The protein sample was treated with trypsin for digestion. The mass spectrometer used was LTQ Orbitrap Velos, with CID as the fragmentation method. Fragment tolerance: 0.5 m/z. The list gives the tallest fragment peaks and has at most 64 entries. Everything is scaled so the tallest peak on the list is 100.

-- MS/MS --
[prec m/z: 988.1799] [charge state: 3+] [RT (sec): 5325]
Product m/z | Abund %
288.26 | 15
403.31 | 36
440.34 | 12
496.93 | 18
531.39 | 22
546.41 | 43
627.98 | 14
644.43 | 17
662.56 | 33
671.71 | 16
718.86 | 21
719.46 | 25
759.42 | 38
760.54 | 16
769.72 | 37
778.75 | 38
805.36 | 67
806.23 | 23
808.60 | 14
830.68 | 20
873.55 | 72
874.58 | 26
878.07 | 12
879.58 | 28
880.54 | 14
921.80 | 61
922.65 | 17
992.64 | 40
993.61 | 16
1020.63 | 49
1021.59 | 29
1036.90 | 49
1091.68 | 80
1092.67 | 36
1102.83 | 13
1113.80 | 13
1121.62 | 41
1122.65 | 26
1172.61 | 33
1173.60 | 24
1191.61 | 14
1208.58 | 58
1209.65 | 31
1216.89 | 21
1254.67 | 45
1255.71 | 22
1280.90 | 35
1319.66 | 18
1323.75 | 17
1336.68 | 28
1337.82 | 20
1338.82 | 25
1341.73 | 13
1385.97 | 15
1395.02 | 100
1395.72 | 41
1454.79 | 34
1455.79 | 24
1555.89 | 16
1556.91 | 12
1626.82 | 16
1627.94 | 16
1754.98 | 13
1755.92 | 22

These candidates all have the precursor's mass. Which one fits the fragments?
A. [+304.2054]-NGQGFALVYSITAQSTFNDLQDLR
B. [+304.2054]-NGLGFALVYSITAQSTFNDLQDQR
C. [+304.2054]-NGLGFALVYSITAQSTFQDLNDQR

Result: A, [+304.2054]-NGQGFALVYSITAQSTFNDLQDLR. Number of matched b and y ions: 20 for A, 2 for B and 2 for C.

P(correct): 99%
Assigned peaks: [(288.26, "y(2)"), (403.31, "y(3)"), (531.39, "y(4)"), (644.43, "y(5)"), (759.42, "y(6)"), (873.55, "y(7)"), (1020.63, "y(8)"), (1121.62, "y(9)"), (1208.58, "y(10)"), (1336.68, "y(11)"), (808.60, "b(5)"), (879.58, "b(6)"), (440.34, "b(6)++"), (992.64, "b(7)"), (496.93, "b(7)++"), (1091.68, "b(8)"), (546.41, "b(8)++"), (1254.67, "b(9)"), (627.98, "b(9)++"), (1341.73, "b(10)"), (1454.79, "b(11)"), (1555.89, "b(12)"), (778.75, "b(12)++"), (1626.82, "b(13)"), (1754.98, "b(14)"), (878.07, "b(14)++"), (921.80, "b(15)++"), (1102.83, "b(18)++"), (1216.89, "b(20)++"), (1280.90, "b(21)++"), (1395.02, "b(23)++"), (1191.61, "y(10)-NH3"), (1319.66, "y(11)-NH3"), (1323.75, "b(10)-H2O"), (769.72, "b(12)-H2O++"), (1036.90, "b(17)-H2O++"), (1385.97, "b(23)-H2O++"), (760.54, "y(6) isotope"), (874.58, "y(7) isotope"), (880.54, "b(6) isotope"), (993.61, "b(7) isotope"), (1021.59, "y(8) isotope"), (1092.67, "b(8) isotope"), (1122.65, "y(9) isotope"), (1209.65, "y(10) isotope"), (1255.71, "b(9) isotope"), (1337.82, "y(11) isotope"), (1455.79, "b(11) isotope"), (1556.91, "b(12) isotope"), (1627.94, "b(13) isotope")]